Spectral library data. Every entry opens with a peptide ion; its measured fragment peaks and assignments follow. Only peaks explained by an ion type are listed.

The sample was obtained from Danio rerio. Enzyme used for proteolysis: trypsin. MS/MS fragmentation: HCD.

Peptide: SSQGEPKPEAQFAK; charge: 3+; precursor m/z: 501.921
1. 157.061;7.9 = b2-H2O
2. 158.093;2.2 = int QG-CO
3. 159.077;5.5 = int GE-CO
4. 169.061;3.5 = int GE-H2O
5. 175.072;17.8 = b2
6. 183.114;2.5 = y3^2
7. 186.088;4.8 = int QG
8. 187.072;4.5 = int GE
9. 198.088;3.5 = int SQ-H2O
10. 199.108;3.1 = int EP-CO
11. 200.104;2.3 = int AQ
12. 200.140;2.9 = y2-H2O
13. 201.124;5.5 = y2-NH3
14. 216.099;6.9 = int SQ
15. 218.151;11.0 = y2
16. 226.156;59.3 = int PK
17. 227.103;6.7 = int EP
18. 273.120;2.0 = int SQG
19. 285.120;5.0 = b3-H2O
20. 297.120;5.6 = int QGE-H2O
21. 298.140;5.2 = int PEA
22. 315.131;5.4 = int QGE
23. 360.152;2.0 = b4
24. 365.219;10.5 = y3
25. 395.709;14.5 = y7^2
26. 426.199;6.9 = int PEAQ
27. 459.756;5.9 = y8^2
28. 475.265;2.0 = y4-H2O
29. 493.279;4.9 = y4
30. 508.284;22.3 = y9^2
31. 563.801;6.5 = y10-H2O^2
32. 564.314;12.2 = y5
33. 573.267;4.9 = int PEAQF
34. 601.316;21.8 = y11^2
35. 644.306;5.5 = int PEAQFA
36. 651.348;5.4 = int PKPEAQ
37. 656.339;7.2 = y12-H2O^2
38. 656.833;24.6 = y12-NH3^2
39. 665.345;5.9 = y12^2
40. 693.359;6.4 = y6
41. 708.860;3.4 = y13^2
42. 709.360;3.4 = y13^2 M+1
43. 772.404;3.1 = y7-H2O
44. 773.392;2.7 = y7-NH3
45. 790.412;100.0 = y7
46. 918.506;4.5 = y8
47. 1015.560;17.8 = y9
Chance of being right: 99%